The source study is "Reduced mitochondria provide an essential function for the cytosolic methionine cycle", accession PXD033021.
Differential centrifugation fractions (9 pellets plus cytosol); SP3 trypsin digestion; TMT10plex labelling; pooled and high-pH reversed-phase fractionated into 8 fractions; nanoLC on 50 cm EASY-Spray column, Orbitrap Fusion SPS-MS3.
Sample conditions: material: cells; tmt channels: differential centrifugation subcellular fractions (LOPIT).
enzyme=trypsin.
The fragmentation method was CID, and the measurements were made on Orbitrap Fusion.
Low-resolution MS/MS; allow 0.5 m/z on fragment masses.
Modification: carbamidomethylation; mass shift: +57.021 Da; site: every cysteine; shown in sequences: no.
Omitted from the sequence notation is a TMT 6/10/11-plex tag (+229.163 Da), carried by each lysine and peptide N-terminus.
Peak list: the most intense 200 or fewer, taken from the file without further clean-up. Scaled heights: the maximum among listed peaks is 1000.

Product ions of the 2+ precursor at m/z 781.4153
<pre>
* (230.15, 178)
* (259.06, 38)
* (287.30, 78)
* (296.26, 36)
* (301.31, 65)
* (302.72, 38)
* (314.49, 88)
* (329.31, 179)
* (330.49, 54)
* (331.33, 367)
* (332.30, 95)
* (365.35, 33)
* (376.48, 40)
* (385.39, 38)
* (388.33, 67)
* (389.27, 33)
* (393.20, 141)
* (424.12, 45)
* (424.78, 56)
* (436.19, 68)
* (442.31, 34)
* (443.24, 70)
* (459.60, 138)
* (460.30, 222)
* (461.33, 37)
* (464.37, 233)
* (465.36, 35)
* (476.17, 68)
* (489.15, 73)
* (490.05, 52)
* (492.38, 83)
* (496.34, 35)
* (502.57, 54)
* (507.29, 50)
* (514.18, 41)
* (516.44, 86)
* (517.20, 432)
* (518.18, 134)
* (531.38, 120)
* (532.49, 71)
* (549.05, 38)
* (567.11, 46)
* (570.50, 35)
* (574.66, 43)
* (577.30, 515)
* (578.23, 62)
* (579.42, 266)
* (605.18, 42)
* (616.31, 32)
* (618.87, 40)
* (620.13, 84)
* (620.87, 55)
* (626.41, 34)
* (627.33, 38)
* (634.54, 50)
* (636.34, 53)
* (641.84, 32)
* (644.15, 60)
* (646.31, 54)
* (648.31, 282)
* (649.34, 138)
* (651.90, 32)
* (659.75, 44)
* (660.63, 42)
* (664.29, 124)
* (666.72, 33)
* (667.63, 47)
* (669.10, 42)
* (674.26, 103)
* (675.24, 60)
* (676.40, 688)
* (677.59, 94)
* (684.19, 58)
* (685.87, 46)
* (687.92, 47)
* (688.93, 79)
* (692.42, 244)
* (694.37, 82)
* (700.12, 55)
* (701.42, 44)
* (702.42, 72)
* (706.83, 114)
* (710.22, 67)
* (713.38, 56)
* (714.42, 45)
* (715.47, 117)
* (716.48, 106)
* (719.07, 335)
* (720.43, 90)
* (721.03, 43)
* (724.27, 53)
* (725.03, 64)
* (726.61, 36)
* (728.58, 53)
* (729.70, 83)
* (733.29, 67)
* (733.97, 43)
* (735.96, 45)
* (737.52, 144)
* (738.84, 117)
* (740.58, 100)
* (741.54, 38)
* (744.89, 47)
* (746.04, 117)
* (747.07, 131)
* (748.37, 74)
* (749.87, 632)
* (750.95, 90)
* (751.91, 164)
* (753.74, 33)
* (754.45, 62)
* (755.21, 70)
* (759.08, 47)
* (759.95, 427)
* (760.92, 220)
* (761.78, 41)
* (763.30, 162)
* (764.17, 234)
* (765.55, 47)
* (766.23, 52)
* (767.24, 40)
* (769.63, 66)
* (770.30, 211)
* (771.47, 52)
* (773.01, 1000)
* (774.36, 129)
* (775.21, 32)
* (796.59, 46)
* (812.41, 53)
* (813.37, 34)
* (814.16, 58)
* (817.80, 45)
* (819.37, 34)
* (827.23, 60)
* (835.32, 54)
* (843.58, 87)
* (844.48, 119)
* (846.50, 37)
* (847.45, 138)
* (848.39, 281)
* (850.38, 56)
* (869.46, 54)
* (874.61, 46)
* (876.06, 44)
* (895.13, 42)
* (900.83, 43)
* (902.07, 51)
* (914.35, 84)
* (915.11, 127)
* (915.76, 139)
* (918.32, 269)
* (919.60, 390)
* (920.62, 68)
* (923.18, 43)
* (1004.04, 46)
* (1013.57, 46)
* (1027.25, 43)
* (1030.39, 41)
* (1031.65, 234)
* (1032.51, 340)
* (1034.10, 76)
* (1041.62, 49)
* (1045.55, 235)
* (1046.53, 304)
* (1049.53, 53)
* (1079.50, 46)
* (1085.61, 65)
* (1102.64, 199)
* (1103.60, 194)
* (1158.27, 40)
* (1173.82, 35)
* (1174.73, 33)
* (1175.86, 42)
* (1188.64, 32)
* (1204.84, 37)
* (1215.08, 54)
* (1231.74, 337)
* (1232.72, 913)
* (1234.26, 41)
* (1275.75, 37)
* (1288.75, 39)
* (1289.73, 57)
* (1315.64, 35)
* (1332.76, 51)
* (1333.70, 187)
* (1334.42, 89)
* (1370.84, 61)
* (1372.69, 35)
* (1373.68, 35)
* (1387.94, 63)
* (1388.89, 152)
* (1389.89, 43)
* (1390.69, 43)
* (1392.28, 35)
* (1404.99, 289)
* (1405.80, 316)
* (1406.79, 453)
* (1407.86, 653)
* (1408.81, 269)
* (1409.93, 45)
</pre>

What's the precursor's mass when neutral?
1560.816 Da, the result of (m/z minus 1.00728) times 2.

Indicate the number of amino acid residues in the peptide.
Residues: 13.

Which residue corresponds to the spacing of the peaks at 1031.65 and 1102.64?
gap=70.99; residue=alanine (A); residue mass=71.04

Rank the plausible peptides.
TGEMAQAIAEGVR (99%)

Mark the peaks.
| m/z | ion |
|---|---|
| 517.20 | b3 |
| 331.33 | y3 or b1 |
| 1231.74 | y12 |
| 648.31 | b4 |
| 918.32 | b7 |
| 1045.55 | y10 |
| 1031.65 | b8 |
| 460.30 | y4 |
| 1102.64 | b9 |
| 847.45 | b6 |
| 649.34 | b4 M+1 |
| 518.18 | b3 M+1 |
| 531.38 | y5 |
| 715.47 | y7 |
| 843.58 | y8 |
| 914.35 | y9 |
| 388.33 | b2 |
| 1085.61 | b9-17 |
| 1013.57 | b8-18 |
| 701.42 | b5-18 |
| 1288.75 | b11 |
| 461.33 | y4 M+1 |
| 626.41 | y6-18 |

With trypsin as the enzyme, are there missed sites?
None present.

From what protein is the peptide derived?
Flavo-diiron protein FprA1 (PAPYR_9608, A0ABQ8UF57), residues 274 to 286; number of other genes with the same peptide: 1.

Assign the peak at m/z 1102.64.
The m/z 1102.64 peak is b9, meaning the first 9 residues (TGEMAQAIA), charge 1+.